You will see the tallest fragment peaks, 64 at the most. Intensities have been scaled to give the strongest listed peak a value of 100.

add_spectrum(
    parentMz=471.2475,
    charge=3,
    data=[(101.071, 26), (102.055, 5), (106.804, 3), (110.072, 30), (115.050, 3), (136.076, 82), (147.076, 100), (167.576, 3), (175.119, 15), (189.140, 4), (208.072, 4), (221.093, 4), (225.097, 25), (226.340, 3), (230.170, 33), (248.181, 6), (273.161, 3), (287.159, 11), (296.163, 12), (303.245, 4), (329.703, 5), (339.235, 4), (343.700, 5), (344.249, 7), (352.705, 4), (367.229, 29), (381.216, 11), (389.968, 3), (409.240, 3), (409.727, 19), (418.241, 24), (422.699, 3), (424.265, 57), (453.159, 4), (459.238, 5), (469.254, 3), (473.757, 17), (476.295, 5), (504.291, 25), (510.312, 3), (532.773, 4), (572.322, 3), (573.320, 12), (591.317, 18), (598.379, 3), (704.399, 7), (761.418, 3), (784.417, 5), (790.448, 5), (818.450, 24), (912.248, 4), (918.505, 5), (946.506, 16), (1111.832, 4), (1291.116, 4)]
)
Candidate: (+229.16)-HHSLGGQYGVQ, high
Mods: a TMT 6/10/11-plex tag on the N-terminus | Chemical formula: C59[13C]4H95N18[15N]O18 | Error: -0.0 ppm | Bonds covered: 8 of 10 | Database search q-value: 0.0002 | Protein match: Protein disulfide-isomerase A6 (PDIA6, Q15084) | Location: 86-96 | Observed mass: 1410.721 Da | Termini: one end was not made by the enzyme
Peak labels:
147.076 y1
367.229 b1
504.291 b2
591.317 b3
296.163 b3++
704.399 b4
352.705 b4++
761.418 b5
381.216 b5++
818.450 b6
409.727 b6++
946.506 b7
473.757 b7++
287.159 b3-H2O++
343.700 b4-H2O++
339.235 a1
476.295 a2
790.448 a6
918.505 a7
115.050 internal-GG
221.093 internal-YG
225.097 internal-HS
101.071 Q immonium
110.072 H immonium
136.076 Y immonium
230.170 whole tag

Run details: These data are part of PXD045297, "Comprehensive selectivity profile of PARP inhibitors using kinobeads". The sample originates from Homo sapiens. The protein sample was treated with trypsin for digestion.